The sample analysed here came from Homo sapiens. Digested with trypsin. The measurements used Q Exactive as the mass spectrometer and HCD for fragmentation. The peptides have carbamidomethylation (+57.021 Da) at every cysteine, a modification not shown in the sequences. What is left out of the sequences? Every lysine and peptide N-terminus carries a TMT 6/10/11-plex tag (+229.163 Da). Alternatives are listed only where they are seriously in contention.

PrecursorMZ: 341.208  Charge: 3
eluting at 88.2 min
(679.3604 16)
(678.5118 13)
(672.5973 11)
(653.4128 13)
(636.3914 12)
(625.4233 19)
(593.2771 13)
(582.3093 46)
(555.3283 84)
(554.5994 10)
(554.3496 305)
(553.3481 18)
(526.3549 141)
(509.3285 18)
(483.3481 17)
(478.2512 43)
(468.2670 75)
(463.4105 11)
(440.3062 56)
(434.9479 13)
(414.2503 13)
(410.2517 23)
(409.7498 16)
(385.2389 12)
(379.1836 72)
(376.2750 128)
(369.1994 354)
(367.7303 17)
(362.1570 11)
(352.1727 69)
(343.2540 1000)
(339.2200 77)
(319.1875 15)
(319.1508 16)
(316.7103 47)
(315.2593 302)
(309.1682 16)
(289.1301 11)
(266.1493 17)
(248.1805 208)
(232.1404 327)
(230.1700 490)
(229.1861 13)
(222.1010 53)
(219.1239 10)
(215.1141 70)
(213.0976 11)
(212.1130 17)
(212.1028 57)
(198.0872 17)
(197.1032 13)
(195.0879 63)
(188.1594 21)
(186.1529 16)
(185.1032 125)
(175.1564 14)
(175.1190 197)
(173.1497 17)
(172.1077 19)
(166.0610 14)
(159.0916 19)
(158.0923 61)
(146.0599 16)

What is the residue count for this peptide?
Its length is 7 residues.

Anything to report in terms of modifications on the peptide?
Nope.

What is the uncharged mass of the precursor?
Neutral mass: 1020.602 Da; formula: (m/z − 1.00728) × 3.

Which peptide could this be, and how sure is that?
  LPNVHGR	0.99

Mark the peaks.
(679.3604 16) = y6
(678.5118 13) = ?
(672.5973 11) = ?
(653.4128 13) = b4
(636.3914 12) = b4-NH3
(625.4233 19) = a4
(593.2771 13) = ?
(582.3093 46) = y5
(555.3283 84) = ?
(554.5994 10) = ?
(554.3496 305) = b3
(553.3481 18) = ?
(526.3549 141) = a3
(509.3285 18) = ?
(483.3481 17) = ?
(478.2512 43) = ?
(468.2670 75) = y4
(463.4105 11) = ?
(440.3062 56) = b2
(434.9479 13) = ?
(414.2503 13) = ?
(410.2517 23) = ?
(409.7498 16) = ?
(385.2389 12) = ?
(379.1836 72) = ?
(376.2750 128) = ?
(369.1994 354) = y3
(367.7303 17) = ?
(362.1570 11) = ?
(352.1727 69) = y3-NH3
(343.2540 1000) = b1
(339.2200 77) = ?
(319.1875 15) = ?
(319.1508 16) = ?
(316.7103 47) = ?
(315.2593 302) = a1
(309.1682 16) = ?
(289.1301 11) = ?
(266.1493 17) = ?
(248.1805 208) = ?
(232.1404 327) = y2
(230.1700 490) = intact tag
(229.1861 13) = ?
(222.1010 53) = ?
(219.1239 10) = ?
(215.1141 70) = y2-NH3
(213.0976 11) = ?
(212.1130 17) = ?
(212.1028 57) = int. PN
(198.0872 17) = ?
(197.1032 13) = ?
(195.0879 63) = int. HG
(188.1594 21) = ?
(186.1529 16) = ?
(185.1032 125) = y3++
(175.1564 14) = ?
(175.1190 197) = y1
(173.1497 17) = ?
(172.1077 19) = ?
(166.0610 14) = ?
(159.0916 19) = ?
(158.0923 61) = y1-NH3
(146.0599 16) = ?

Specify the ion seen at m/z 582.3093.
Assignment for m/z 582.3093: y5, i.e. the last 5 residues (NVHGR), charge 1+.

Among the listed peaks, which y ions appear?
y1, y2, y3, y4, y5 and y6.